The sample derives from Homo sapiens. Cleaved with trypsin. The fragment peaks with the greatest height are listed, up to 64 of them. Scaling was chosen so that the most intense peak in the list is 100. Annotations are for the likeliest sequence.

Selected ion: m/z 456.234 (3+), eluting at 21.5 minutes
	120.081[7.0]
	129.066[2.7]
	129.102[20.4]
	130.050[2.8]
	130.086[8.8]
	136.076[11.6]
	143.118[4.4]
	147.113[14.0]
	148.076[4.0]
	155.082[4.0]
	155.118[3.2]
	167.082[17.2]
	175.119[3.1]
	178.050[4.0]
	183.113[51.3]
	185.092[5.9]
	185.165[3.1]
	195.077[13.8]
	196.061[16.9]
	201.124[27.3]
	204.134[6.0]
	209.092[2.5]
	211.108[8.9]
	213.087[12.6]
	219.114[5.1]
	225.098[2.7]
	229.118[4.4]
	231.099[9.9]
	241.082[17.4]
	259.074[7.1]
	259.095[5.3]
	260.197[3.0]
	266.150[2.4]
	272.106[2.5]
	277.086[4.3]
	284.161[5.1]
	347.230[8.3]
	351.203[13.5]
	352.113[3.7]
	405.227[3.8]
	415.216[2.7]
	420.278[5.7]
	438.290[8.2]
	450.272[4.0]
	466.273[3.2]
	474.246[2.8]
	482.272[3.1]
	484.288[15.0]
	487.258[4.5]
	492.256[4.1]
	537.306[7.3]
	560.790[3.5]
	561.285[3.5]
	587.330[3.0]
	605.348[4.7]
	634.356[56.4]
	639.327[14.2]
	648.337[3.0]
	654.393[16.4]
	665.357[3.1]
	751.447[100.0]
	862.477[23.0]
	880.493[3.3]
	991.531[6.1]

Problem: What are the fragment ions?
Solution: 147.113 y1 +K | 260.197 y2 +L | 347.230 y3 +S | 484.288 y4 +H | 654.393 y6 +GI | 751.447 y7 +P | 880.493 y8 +E | 229.118 b2 +EV | 129.102 y1-H2O | 130.086 y1-NH3 | 466.273 y4-H2O | 862.477 y8-H2O | 991.531 y9-H2O | 560.790 y10-H2O++ | 211.108 b2-H2O | 201.124 a2 | 405.227 int. PGIH | 492.256 int. PGIHS

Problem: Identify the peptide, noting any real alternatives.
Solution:
  EVEEEPGIHSLK | 99%